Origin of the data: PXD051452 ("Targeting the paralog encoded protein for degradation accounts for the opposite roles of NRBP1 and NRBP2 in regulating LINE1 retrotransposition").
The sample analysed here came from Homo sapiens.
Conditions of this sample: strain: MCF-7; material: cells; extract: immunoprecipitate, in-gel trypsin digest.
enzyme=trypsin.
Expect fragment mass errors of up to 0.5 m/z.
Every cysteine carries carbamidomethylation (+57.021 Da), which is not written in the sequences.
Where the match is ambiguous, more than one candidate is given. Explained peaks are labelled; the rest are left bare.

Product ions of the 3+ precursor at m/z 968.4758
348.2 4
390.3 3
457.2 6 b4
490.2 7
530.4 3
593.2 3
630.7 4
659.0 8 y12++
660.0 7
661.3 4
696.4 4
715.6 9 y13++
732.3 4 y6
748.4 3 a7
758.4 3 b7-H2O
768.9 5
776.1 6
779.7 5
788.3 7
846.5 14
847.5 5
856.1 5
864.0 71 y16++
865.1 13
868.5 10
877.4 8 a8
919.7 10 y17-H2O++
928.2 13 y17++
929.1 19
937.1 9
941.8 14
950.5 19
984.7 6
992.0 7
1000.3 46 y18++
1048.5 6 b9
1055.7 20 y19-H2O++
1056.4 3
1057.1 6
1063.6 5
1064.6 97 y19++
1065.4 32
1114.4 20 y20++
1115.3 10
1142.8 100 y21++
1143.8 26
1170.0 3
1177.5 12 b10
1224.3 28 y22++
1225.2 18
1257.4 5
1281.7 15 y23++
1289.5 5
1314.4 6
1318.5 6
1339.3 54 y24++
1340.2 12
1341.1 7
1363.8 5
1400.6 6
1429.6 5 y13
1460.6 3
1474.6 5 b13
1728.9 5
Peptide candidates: {"LIDDYGVEE[Methyl]EPAELPEGTSLTVDNKR": 0.55, "LIDDYGVE[Methyl]EEPAELPEGTSLTVDNKR": 0.30}
Taxon: Homo sapiens
Precursor neutral mass: 2902.406 Da